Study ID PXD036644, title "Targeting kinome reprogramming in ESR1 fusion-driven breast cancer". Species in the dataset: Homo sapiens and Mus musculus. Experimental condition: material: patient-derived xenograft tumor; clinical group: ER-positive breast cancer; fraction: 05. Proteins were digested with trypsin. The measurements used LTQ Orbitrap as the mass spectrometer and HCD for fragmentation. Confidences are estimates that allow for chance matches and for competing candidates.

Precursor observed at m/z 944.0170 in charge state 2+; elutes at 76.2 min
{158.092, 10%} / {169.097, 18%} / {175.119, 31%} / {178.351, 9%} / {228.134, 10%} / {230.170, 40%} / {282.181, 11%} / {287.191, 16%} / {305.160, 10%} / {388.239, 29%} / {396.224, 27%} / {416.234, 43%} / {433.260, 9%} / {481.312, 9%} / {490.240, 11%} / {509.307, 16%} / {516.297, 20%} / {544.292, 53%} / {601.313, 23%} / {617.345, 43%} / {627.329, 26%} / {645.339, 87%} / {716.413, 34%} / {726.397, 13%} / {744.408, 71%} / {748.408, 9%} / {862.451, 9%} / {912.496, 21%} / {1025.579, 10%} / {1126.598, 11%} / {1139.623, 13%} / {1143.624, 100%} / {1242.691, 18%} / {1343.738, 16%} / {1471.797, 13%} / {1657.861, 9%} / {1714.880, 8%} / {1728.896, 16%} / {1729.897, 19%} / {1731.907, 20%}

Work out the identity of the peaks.
158.092 (y1-17), 169.097 (PA internal), 175.119 (y1), 228.134 (LN internal), 230.170 (whole tag), 282.181 (PAL internal), 287.191 (b1), 305.160 (y2-17), 388.239 (a2), 396.224 (PALN internal), 416.234 (b2), 490.240 (y4-17), 509.307 (PALNL internal), 516.297 (a3), 544.292 (b3), 617.345 (a4), 627.329 (b4-18), 645.339 (b4), 716.413 (a5), 726.397 (b5-18), 744.408 (b5), 748.408 (y6), 862.451 (y7), 912.496 (b7), 1025.579 (b8), 1126.598 (y10-17), 1139.623 (b9), 1143.624 (y10), 1242.691 (y11), 1343.738 (y12), 1471.797 (y13)

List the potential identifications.
[TMT6plex]-GEQTVPALNLQNAFR [secure, 99%]